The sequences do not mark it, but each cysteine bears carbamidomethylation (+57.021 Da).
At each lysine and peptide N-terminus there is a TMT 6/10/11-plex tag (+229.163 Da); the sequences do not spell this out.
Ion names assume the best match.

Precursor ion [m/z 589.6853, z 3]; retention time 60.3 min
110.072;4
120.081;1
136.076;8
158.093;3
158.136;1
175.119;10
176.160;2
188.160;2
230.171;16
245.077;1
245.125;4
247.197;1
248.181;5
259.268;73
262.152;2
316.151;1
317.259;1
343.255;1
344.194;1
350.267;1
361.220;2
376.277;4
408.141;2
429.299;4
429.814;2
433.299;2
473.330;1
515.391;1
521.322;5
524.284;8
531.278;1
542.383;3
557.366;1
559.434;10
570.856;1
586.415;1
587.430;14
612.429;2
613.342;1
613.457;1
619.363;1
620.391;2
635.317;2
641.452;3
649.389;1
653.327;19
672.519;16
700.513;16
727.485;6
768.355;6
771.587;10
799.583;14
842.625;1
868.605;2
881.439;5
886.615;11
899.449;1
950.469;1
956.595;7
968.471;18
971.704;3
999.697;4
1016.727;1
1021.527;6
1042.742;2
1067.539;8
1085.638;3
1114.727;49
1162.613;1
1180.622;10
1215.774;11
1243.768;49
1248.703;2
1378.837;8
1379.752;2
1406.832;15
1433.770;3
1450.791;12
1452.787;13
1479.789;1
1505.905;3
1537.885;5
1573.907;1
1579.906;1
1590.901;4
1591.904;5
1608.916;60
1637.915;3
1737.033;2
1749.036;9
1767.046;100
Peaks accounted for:
* 175.119 = y1
* 262.152 = y2
* 361.220 = y3
* 524.284 = y4
* 653.327 = y5
* 768.355 = y6
* 881.439 = y7
* 968.471 = y8
* 1067.539 = y9
* 1180.622 = y10
* 587.430 = b1
* 700.513 = b2
* 799.583 = b3
* 886.615 = b4
* 999.697 = b5
* 1114.727 = b6
* 1243.768 = b7
* 1406.832 = b8
* 1505.905 = b9
* 158.093 = y1-NH3
* 245.125 = y2-NH3
* 344.194 = y3-NH3
* 635.317 = y5-H2O
* 950.469 = y8-H2O
* 1162.613 = y10-H2O
* 868.605 = b4-H2O
* 559.434 = a1
* 672.519 = a2
* 771.587 = a3
* 971.704 = a5
* 1215.774 = a7
* 1378.837 = a8
* 1767.046 = prec
* 245.077 = int. DE
* 316.151 = int. SLD
* 408.141 = int. DEY
* 136.076 = Imm-Y
* 230.171 = cleaved tag
Proposed peptide: KLVSLDEYVSR
Confidence: high
Alternatives: none close
Modifications: only the fixed ones
Formula: C74[13C]8H137N17[15N]2O23
Monoisotopic mass: 1766.0344 Da
Mass error: -0.2 ppm
Explained intensity: 62%
Backbone bonds with an ion: 10 of 10
Taxon: Bacillus subtilis
Measured neutral mass: 1766.034 Da

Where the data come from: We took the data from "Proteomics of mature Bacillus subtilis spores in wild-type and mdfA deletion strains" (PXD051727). The biological material was derived from Bacillus subtilis PY79. Sample details: strain: PY79; material: mature spores; extract: high pH reversed-phase peptide fraction; fraction: 6. Proteolytic enzyme: trypsin. The spectra were recorded on Orbitrap Fusion.